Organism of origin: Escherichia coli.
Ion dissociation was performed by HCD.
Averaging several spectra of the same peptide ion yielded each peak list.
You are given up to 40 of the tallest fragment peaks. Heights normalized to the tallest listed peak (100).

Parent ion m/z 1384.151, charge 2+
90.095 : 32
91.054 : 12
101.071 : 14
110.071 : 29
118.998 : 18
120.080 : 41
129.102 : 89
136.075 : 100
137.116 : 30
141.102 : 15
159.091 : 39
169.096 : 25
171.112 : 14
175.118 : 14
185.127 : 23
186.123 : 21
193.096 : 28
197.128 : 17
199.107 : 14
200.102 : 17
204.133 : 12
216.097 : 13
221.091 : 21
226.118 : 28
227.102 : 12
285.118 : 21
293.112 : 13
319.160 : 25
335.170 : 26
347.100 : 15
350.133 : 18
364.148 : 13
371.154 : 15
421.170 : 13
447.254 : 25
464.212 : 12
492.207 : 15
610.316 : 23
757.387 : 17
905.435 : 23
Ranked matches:
  AAGYELGKDITLAMDCAASEFYKDGK, 90%
Calculated mass: 2766.2881 Da; Intensity explained: 49%
Annotation: 136.075 [Imm-Y], 129.102 [y1-H2O], 120.080 [Imm-F], 319.160 [y3], 447.254 [y4], 905.435 [b9], 610.316 [y5], 186.123 [y2-H2O], 350.133 [int(GYE)], 757.387 [y6], 200.102 [b3], 492.207 [b5], 364.148 [int(SEF)], 421.170 [int(AGYE)], 204.133 [y2], 464.212 [a5]